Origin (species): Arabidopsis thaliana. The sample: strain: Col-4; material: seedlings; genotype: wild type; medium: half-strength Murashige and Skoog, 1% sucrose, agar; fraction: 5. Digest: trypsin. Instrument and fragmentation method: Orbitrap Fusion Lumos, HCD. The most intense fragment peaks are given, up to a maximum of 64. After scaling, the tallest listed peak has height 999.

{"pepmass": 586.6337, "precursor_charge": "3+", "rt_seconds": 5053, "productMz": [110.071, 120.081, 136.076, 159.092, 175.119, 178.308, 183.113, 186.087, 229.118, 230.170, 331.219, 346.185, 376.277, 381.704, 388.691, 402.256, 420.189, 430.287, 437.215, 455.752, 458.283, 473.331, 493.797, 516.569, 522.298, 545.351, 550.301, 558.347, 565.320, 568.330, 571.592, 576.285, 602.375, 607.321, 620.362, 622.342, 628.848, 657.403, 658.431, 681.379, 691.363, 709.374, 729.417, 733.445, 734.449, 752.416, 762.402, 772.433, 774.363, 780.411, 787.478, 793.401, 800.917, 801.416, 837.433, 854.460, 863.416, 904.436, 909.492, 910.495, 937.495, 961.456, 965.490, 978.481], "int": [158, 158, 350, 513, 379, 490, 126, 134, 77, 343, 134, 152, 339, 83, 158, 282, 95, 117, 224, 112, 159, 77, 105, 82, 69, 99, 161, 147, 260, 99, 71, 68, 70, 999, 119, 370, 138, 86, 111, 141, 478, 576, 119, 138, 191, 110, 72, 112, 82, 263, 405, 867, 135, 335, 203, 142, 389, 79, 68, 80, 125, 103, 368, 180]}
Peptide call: [TMT6plex]-TAYGSAGQWGLFDR
How sure: 99%
Modified residues: a TMT 6/10/11-plex tag on the N-terminus
Chemical formula: C77[13C]4H117N20[15N]O23
Monoisotopic mass: 1756.8736 Da
Precursor error: +3.2 ppm
Matched intensity: 60%
Bonds covered: 12 of 13
Order taken from the database: F12-D13
Matched peaks: 120.081 immonium F, 136.076 immonium Y, 159.092 immonium W, 175.119 y(1), 186.087 internal GQ, 230.170 whole tag, 331.219 b(1), 388.691 y(6)-NH3^2, 402.256 b(2), 420.189 y(3)-NH3, 437.215 y(3), 550.301 y(4), 565.320 b(3), 607.321 y(5), 622.342 b(4), 681.379 a(5), 691.363 b(5)-H2O, 709.374 b(5), 752.416 a(6), 762.402 b(6)-H2O, 780.411 b(6), 793.401 y(6), 837.433 b(7), 904.436 y(7)-NH3, 937.495 a(8), 961.456 y(8)-NH3, 965.490 b(8), 978.481 y(8)